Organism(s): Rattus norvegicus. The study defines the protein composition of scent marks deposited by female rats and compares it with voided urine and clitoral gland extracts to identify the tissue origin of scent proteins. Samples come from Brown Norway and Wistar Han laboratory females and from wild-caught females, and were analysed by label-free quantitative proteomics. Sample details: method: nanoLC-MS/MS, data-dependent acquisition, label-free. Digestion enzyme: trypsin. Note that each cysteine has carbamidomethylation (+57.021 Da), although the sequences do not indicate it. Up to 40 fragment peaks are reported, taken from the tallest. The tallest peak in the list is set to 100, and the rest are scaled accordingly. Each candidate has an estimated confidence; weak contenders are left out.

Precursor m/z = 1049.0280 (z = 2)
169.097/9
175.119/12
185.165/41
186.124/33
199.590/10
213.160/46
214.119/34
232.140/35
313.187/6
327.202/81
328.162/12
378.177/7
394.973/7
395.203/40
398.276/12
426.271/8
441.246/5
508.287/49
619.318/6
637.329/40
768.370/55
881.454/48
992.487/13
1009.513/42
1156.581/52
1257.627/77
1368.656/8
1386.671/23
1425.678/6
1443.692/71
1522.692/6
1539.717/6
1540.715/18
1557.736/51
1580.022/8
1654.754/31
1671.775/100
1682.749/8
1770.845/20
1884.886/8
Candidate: LVNVNNGETFQLMELYGR (confidence 0.99)
PTMs: none | Elemental formula: C92H145N25O29S | Calculated monoisotopic mass: 2096.0361 Da | Precursor mass error: +2.6 ppm | Cleavages seen: 17 of 17 | Organism: Rattus norvegicus | Neutral mass: 2096.041 Da | Termini: one end was not made by the enzyme | Stretches of unproven order: none
Peak identities: y1+ = 175.12 | a2+ = 185.17 | internal-VN-CO = 186.12 | b2+ = 213.16 | internal-VN = 214.12 | y2+ = 232.14 | internal-VNV = 313.19 | b3+ = 327.20 | internal-NVN = 328.16 | y3-NH3+ = 378.18 | y3+ = 395.20 | a4+ = 398.28 | b4+ = 426.27 | y4+ = 508.29 | y5-H2O+ = 619.32 | y5+ = 637.33 | y6+ = 768.37 | y7+ = 881.45 | y17++ = 992.49 | y8+ = 1009.51 | y9+ = 1156.58 | y10+ = 1257.63 | y11-H2O+ = 1368.66 | y11+ = 1386.67 | y12-H2O+ = 1425.68 | y12+ = 1443.69 | y13-H2O+ = 1539.72 | y13-NH3+ = 1540.72 | y13+ = 1557.74 | y14-NH3+ = 1654.75 | y14+ = 1671.78 | y15+ = 1770.85 | y16+ = 1884.89